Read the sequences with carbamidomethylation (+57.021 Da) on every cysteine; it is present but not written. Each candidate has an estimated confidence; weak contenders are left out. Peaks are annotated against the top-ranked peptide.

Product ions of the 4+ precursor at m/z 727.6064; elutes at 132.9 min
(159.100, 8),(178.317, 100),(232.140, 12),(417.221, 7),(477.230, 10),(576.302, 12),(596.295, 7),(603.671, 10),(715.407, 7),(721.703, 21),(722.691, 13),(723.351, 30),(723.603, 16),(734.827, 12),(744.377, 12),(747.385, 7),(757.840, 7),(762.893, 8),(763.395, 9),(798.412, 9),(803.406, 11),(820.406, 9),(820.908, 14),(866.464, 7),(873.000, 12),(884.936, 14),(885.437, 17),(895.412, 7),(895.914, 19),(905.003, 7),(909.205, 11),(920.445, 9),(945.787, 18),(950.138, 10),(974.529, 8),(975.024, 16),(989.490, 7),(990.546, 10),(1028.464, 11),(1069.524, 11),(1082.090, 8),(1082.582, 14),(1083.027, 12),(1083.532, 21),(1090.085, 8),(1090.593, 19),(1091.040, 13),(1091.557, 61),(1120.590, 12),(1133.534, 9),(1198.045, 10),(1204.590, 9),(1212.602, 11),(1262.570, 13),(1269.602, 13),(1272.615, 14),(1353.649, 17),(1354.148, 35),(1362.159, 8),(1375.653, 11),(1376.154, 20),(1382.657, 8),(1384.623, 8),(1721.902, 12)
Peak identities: y18++ (1091.04), z1 +R (159.10), z8 (990.55), z12++ (762.89), z13++ +D (820.41), z14++ +E (884.94), z15++ +A (920.45), z18++ +MPP (1083.03), z22++ (1353.65), c6 (744.38), c9 +MPP (1069.52), c11 +AE (1269.60), c12 +D (1384.62), c15++ +EYI (895.41), c17++ +EH (1028.46), c19++ +LP (1133.53), c20++ +E (1198.05), c21++ +E (1262.57), c23++ +LL (1375.65), z9+H (1120.59), p-NH3++++ (723.35), p-NH3++++ 13C (723.60), z12++ 13C (763.40), z13++ 13C (820.91), z14++ 13C (885.44), z18++ 13C (1083.53), z22++ 13C (1354.15), c23++ 13C (1376.15)
Match: QGYHLQMPPAEDEYIEHLPEELLR
Estimated probability: 99%
Mods: none
Chemical formula: C130H195N33O41S
Monoisotopic mass: 2906.3909 Da
Matched intensity: 42%
Bonds covered: 13 of 23
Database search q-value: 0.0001
Measured neutral mass: 2906.396 Da
Order not shown by the fragments: Q1-G2, Y3-Q6, M7-P9, E13-I15, L18-P19

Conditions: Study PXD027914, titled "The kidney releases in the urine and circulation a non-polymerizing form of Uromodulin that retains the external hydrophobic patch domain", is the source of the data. Sample conditions: organism: Homo sapiens; method: Orbitrap Fusion Lumos, trypsin digest, EThcD. Proteins were cut into peptides with trypsin. The method of fragmentation was EThcD.